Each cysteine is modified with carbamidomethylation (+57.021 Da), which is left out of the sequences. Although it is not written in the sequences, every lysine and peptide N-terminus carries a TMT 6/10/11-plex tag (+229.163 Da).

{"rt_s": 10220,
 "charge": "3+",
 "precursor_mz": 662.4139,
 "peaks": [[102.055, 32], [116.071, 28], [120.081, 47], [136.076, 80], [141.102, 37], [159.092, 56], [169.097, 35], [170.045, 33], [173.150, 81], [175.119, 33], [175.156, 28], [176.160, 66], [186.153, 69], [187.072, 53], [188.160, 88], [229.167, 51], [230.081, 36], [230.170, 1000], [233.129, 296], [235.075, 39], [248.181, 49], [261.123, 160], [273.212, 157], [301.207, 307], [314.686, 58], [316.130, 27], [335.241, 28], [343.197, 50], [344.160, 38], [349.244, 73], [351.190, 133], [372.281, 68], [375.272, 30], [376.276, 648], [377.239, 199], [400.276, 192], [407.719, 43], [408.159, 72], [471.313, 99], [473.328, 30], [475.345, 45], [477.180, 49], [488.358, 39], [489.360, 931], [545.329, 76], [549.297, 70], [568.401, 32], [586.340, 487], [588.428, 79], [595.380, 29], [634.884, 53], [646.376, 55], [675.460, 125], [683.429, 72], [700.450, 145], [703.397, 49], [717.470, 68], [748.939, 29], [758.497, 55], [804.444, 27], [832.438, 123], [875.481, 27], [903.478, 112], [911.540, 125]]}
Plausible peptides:
#1 AVADPIKDLDLK	secure
Modified residues: only the fixed ones; Molecular formula: C82[13C]12H160N17[15N]3O25; Theoretical neutral mass: 1984.2177 Da; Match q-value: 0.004; Precursor neutral mass: 1984.220 Da; Termini: one end was not made by the enzyme; Residues the ladder does not order: P5-I6, K7-D8, L9-D10
Fragment annotation:
187.07	internal AD
230.17	cleaved tag
273.21	a1+
301.21	b1+
372.28	a2+
376.28	y1+
400.28	b2+
471.31	b3+
489.36	y2+
568.40	internal PIK
586.34	b4+
595.38	y6++
634.88	b8++
683.43	internal DPIK
700.45	y8++
717.47	y4+
748.94	b10++
911.54	internal PIKDLD

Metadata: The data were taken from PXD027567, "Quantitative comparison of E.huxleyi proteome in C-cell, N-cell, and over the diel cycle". The sample was obtained from Emiliania huxleyi. Digestion of the proteins employed trypsin. Which instrument and fragmentation? Q Exactive HF and HCD.